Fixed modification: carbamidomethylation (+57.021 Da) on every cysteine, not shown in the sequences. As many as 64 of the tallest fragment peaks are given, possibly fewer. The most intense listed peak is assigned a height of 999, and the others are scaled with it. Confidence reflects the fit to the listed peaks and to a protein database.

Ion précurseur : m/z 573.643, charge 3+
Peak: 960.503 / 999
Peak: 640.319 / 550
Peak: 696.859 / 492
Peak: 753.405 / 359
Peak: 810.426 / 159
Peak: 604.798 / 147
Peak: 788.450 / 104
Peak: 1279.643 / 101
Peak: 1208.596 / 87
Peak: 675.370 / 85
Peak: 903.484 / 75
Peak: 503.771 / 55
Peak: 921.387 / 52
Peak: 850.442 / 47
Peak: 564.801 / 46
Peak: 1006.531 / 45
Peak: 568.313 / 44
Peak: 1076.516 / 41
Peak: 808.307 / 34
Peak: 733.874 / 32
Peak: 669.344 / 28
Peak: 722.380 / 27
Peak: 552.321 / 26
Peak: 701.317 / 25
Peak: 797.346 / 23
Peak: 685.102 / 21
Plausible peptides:
* VNILASDGVQKNFEGK	99%
Elemental formula: C75H123N21O25; Monoisotopic mass: 1717.8999 Da; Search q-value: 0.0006; Order taken from the database: S6-D7, G8-V9, K11-K16
What each peak is:
Peak: 960.503 / 999 (?)
Peak: 640.319 / 550 (y12++)
Peak: 696.859 / 492 (y13++)
Peak: 753.405 / 359 (y14++)
Peak: 810.426 / 159 (y15++)
Peak: 604.798 / 147 (y11++)
Peak: 788.450 / 104 (?)
Peak: 1279.643 / 101 (y12)
Peak: 1208.596 / 87 (y11)
Peak: 675.370 / 85 (?)
Peak: 903.484 / 75 (?)
Peak: 503.771 / 55 (y9++)
Peak: 921.387 / 52 (?)
Peak: 850.442 / 47 (y7)
Peak: 564.801 / 46 (?)
Peak: 1006.531 / 45 (y9)
Peak: 568.313 / 44 (?)
Peak: 1076.516 / 41 (?)
Peak: 808.307 / 34 (?)
Peak: 733.874 / 32 (?)
Peak: 669.344 / 28 (?)
Peak: 722.380 / 27 (y6)
Peak: 552.321 / 26 (?)
Peak: 701.317 / 25 (?)
Peak: 797.346 / 23 (?)
Peak: 685.102 / 21 (?)

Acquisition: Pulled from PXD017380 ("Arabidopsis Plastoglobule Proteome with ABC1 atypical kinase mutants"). Organism of origin: Arabidopsis thaliana. Sample conditions: strain: Col-0; time: 2.5 weeks growth; medium: soil, 16 hour photoperiod. Protease for the digest: trypsin. The mass spectrometer was Q Exactive.